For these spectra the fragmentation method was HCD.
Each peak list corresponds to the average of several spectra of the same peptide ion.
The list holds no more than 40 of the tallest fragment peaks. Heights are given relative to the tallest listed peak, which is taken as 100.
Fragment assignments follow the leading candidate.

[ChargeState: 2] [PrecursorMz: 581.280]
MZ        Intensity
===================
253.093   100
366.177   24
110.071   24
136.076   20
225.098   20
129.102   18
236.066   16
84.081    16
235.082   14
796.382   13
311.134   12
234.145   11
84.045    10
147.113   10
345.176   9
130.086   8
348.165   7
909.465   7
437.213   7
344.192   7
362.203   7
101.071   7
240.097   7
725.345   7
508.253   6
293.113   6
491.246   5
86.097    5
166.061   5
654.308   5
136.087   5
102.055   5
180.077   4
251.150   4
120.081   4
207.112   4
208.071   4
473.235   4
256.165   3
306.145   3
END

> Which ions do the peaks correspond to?
84.045 is Imm-E-18; 84.081 is Imm-K-17; 86.097 is Imm-L/I; 101.071 is Imm-Q; 102.055 is Imm-E; 110.071 is Imm-H; 129.102 is y1-18; 130.086 is y1-17; 136.076 is Imm-Y; 147.113 is y1; 225.098 is a2; 234.145 is y2; 235.082 is b2-18; 251.150 is int(HL); 253.093 is b2; 256.165 is int(LAA); 293.113 is int(YE); 306.145 is int(AAY); 344.192 is y3-18; 345.176 is y3-17; 348.165 is b3-18; 362.203 is y3; 366.177 is b3; 437.213 is b4; 473.235 is y4-18; 491.246 is y4; 508.253 is b5; 654.308 is y5; 725.345 is y6; 796.382 is y7; 909.465 is y8

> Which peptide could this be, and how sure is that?
DHLAAYEQSK
P(correct): 0.99
Also possible: n/a

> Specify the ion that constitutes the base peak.
The ion b2 gives the peak at m/z 253.093; it corresponds to the first 2 residues (DH), charge 1+.

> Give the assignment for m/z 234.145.
m/z 234.145 represents y2, namely the last 2 residues (SK), charge 1+.